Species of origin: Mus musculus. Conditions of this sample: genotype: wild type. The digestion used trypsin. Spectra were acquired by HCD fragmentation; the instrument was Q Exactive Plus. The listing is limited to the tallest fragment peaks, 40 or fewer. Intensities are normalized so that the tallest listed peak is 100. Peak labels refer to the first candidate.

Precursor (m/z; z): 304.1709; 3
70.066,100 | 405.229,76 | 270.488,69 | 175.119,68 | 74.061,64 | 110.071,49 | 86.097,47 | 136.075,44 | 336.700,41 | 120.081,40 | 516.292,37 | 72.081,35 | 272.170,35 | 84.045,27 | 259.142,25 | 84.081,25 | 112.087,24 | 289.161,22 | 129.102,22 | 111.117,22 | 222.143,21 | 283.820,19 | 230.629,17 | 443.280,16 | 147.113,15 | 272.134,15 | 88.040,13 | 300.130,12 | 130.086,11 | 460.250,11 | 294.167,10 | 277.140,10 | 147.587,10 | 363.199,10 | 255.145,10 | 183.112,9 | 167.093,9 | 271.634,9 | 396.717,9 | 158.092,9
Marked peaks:
175.119: y1 +R
272.170: y2 +P
516.292: y4 +PF
336.700: y5(2+) +R
405.229: y6(2+) +H
270.488: y6(3+)
158.092: y1-17
255.145: y2-17
396.717: y6-17(2+)
74.061: a1
294.167: internal-HR
70.066: imm P
110.071: imm H
112.087: imm R-17
120.081: imm F
What it could be:
#1 THRPFPR (confidence 99%)
Molecular formula: C41H63N15O9
Monoisotopic mass: 909.4933 Da
Error: -2.7 ppm
Source protein: Myotubularin-related protein 5 (Sbf1, Q6ZPE2)
Species: Mus musculus
Measured neutral mass: 909.491 Da